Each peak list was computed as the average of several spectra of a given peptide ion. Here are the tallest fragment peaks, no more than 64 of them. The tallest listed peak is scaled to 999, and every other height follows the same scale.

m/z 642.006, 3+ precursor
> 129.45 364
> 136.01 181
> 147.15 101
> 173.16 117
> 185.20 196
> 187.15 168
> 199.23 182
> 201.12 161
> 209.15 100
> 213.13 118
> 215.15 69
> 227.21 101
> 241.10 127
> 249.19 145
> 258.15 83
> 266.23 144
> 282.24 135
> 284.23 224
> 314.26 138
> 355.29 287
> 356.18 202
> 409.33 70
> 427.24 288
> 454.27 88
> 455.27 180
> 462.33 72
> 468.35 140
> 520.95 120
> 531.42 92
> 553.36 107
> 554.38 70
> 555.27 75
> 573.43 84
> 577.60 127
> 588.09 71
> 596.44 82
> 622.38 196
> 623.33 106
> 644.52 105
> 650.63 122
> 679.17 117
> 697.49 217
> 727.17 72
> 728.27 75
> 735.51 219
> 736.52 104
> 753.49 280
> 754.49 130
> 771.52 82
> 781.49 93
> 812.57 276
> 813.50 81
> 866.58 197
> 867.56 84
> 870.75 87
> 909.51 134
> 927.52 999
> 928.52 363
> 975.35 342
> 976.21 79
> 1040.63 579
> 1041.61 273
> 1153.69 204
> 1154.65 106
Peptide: QEDVVSLLIDDTQIAHK
Match probability: 99%
Modified residues: none | Elemental formula: C83H138N22O30 | Monoisotopic mass: 1922.9949 Da | Intensity explained: 54% | Cleavages seen: 12 of 16 | Order taken from the database: Q1-E2, D3-V4, V5-L7
Marked peaks: 147.15: y1; 284.23: y2; 355.29: y3; 468.35: y4; 596.44: y5; 697.49: y6; 812.57: y7; 927.52: y8; 1040.63: y9; 520.95: y9++; 1153.69: y10; 577.60: y10++; 727.17: y13++; 258.15: b2; 771.52: b7; 266.23: y2-H2O; 909.51: y8-H2O; 454.27: b4-H2O; 553.36: b5-H2O; 753.49: b7-H2O; 866.58: b8-H2O; 455.27: b4-NH3 or y8-H2O++; 754.49: b7-H2O isotope; 813.50: y7 isotope; 867.56: b8-H2O isotope; 928.52: y8 isotope; 1041.61: y9 isotope; 1154.65: y10 isotope

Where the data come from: Taxon: Zea mays. Fragmentation technique: HCD. Fragment tolerance: 0.5 m/z.